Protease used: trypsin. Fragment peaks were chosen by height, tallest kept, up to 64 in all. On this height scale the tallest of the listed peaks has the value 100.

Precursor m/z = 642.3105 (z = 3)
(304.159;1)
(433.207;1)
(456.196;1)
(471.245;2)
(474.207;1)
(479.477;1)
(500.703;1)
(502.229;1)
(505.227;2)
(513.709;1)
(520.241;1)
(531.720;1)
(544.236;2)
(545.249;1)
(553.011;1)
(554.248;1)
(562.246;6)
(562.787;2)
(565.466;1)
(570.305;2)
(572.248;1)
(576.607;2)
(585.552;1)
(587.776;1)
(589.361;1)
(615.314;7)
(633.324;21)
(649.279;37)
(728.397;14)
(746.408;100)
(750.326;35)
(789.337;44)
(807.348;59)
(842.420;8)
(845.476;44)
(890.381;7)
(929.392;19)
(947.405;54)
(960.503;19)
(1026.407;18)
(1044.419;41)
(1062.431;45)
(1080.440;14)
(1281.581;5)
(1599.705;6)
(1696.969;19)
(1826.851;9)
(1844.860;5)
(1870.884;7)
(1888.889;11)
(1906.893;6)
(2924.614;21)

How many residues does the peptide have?
It contains 17 residues.

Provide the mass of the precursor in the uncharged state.
1923.910 Da, found by subtracting 1.00728 from the m/z and multiplying the difference by 3.

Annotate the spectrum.
y2 at 304.159, y3 at 433.207, y4 at 562.246, y5 at 649.279, y6 at 750.326, y7 at 807.348, y10 at 1080.440, b4 at 520.241, b5 at 633.324, b6 at 746.408, b7 at 845.476, b8 at 960.503, y4-18 at 544.236, y7-18 at 789.337, y8-18 at 890.381, y9-18 at 947.405, y9-18^2 at 474.207, y10-18 at 1062.431, y10-18^2 at 531.720, b4-18 at 502.229, b5-18 at 615.314, b6-18 at 728.397, int. DELL at 471.245, int. FDEL at 505.227

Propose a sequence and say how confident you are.
KFDELLVDGTGTSEEER, probability 99%

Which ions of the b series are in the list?
b4, b5, b6, b7 and b8.

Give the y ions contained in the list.
y2, y3, y4, y5, y6, y7 and y10.